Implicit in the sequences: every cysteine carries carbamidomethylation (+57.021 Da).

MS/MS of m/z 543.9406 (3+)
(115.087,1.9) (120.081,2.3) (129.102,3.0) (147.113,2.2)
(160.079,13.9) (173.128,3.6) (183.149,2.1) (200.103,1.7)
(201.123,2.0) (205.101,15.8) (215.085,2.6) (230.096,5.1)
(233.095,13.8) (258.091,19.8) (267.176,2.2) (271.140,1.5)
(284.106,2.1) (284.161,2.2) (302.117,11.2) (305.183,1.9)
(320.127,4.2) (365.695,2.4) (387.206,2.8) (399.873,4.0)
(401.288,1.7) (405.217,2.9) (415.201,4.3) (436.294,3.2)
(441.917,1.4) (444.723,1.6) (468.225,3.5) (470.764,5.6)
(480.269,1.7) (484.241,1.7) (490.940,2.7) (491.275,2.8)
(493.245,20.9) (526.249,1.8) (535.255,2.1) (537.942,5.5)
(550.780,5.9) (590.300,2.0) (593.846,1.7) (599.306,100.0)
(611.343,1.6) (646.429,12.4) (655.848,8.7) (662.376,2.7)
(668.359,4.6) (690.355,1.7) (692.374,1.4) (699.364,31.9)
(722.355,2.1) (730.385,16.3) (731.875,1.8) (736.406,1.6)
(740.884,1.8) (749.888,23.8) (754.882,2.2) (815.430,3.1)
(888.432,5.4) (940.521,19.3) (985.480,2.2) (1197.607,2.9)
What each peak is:
mz,ion
129.102,y1-H2O+
147.113,y1+
173.128,internal SL-CO
201.123,internal SL
205.101,a2+
215.085,b2-H2O+
230.096,internal PC-CO
233.095,b2+
258.091,internal PC
302.117,b3-H2O+
305.183,y3+
320.127,b3+
365.695,y7++
415.201,b4-H2O+
468.225,internal LPCP
470.764,y9++
537.942,parent-H2O+++
550.780,y10++
590.300,y11-H2O++
599.306,y11++
655.848,y12++
690.355,y13-H2O++
699.364,y13++
730.385,y7+
740.884,y14-H2O++
749.888,y14++
940.521,y9+
1197.607,y11+
Proposed sequence: MTSLPCPLPGRDASK 0.99
Modifications: only the fixed ones
Elemental formula: C68H116N20O22S2
Calculated mass: 1628.8014 Da
Intensity explained: 72%
Bonds covered: 9 of 14
Precursor neutral mass: 1628.800 Da
Order not fixed by the main ion series: P7-L8, P9-D12, A13-S14

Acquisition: Experimental condition: run type: standard. Which fragmentation method? HCD. No biological sample was used; the peptides were synthesised.